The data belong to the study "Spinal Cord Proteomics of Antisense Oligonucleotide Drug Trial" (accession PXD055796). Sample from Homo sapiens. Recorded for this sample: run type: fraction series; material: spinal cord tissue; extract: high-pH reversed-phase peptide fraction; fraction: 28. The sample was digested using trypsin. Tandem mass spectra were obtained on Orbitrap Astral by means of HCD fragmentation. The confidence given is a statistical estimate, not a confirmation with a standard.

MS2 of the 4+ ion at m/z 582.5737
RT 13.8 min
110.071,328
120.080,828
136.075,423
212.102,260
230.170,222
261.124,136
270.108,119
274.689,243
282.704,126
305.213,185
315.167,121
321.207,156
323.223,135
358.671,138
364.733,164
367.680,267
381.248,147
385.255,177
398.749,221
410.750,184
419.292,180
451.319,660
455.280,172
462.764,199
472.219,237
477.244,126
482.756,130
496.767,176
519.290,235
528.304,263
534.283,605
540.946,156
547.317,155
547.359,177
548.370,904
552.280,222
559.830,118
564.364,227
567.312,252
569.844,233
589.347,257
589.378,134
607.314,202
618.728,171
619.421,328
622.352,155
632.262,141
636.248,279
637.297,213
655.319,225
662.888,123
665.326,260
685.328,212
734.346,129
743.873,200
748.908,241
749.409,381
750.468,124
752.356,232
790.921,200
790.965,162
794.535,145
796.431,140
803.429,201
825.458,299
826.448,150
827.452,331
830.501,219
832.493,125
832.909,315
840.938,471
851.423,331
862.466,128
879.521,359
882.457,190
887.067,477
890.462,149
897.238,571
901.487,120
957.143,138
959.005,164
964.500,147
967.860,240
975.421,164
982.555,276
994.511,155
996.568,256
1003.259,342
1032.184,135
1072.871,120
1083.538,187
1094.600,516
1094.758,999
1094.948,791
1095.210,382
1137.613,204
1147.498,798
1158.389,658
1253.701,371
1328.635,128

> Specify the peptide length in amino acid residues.
The peptide has 15 residues.

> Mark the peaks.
{"y1 +K(tmtpro)": 451.319, "y2 +P": 548.370, "y2^2": 274.689, "y5 +PNA": 830.501, "y7 +C(cam)F": 1137.613, "b2 +(tmtpro)-DN": 534.283, "b3 +M": 665.326, "b4 +S": 752.356, "b5 +V": 851.423, "b6 +I": 964.500, "b4-H2O": 734.346, "imm F": 120.080, "intact tag": 305.213}

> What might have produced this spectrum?
(tmtpro)-DNMSVILIC(cam)FPNAPK(tmtpro) - very strong, 99%

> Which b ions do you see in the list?
b2, b3, b4, b5 and b6.

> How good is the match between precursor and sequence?
Error in ppm: -0.7 (calculated m/z 582.5741).